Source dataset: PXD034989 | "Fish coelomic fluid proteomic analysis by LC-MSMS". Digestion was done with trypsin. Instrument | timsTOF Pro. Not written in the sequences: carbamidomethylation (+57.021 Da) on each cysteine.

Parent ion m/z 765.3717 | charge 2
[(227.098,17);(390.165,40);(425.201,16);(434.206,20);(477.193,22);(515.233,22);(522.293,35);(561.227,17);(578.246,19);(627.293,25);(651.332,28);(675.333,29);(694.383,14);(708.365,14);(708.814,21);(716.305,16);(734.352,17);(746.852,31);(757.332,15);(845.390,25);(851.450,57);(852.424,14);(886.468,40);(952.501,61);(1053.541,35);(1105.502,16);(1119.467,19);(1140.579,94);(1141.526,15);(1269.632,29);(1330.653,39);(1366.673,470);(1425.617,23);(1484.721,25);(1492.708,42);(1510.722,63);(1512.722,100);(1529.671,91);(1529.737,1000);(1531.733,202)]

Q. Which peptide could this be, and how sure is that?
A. YPESTTSLEFEVK (0.99)

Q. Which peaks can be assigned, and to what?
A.
- 390.165: b3
- 477.193: b4
- 522.293: y4
- 578.246: b5
- 651.332: y5
- 675.333: y12-NH3++
- 851.450: y7
- 952.501: y8
- 1053.541: y9
- 1140.579: y10
- 1269.632: y11
- 1366.673: y12
- 1529.737: precursor

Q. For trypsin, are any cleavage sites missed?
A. It has none.